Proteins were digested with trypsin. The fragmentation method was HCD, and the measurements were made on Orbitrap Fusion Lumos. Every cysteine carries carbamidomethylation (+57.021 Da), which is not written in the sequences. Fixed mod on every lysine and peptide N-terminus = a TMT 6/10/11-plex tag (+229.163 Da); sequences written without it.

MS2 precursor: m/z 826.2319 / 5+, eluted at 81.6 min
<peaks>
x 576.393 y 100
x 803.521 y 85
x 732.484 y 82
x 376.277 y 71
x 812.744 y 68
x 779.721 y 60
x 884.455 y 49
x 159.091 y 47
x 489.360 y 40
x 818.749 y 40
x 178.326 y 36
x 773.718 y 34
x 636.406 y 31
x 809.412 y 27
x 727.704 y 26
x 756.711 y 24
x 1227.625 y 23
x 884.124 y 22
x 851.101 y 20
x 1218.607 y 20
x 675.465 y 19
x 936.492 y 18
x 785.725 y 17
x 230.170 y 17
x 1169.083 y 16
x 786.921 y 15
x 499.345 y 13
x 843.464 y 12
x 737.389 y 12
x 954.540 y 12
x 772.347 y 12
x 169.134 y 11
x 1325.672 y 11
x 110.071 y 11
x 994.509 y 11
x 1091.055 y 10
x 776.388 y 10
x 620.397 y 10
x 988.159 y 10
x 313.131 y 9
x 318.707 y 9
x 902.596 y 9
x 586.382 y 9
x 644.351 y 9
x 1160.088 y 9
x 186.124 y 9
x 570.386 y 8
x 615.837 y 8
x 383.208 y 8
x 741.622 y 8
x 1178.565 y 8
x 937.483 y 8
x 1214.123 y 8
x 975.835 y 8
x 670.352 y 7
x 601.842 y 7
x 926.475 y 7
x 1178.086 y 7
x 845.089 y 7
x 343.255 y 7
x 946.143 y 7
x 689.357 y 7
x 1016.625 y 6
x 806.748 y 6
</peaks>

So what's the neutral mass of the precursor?
4126.123 Da, found by subtracting 1.00728 from the m/z and multiplying the difference by 5.

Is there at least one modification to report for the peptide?
No reportable modification.

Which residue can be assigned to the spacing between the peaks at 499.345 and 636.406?
Peak-to-peak difference 137.061; matches histidine (H), residue mass 137.059.

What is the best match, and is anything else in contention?
LGVHPLSCHGWVLGEHGDSSVPVWSGMNVAGVSLK
Estimated probability: 0.99
Other candidates: none

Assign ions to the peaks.
376.277: y1
489.360: y2
576.393: y3
675.465: y4
732.484: y5
803.521: y6
902.596: y7
1016.625: y8
343.255: b1
499.345: b3
636.406: b4
318.707: b4++
615.837: b9++
644.351: b10++
737.389: b11++
786.921: b12++
843.464: b13++
936.492: b15++
670.352: b16+++
689.357: b17+++
1091.055: b18++
727.704: b18+++
756.711: b19+++
1178.086: b20++
785.725: b20+++
1227.625: b21++
818.749: b21+++
851.101: b22+++
1325.672: b23++
884.124: b23+++
946.143: b24+++
1169.083: b20-H2O++
1218.607: b21-H2O++
383.208: int. PVW
110.071: imm H
159.091: imm W
230.170: whole tag
884.455: b23+++ isotope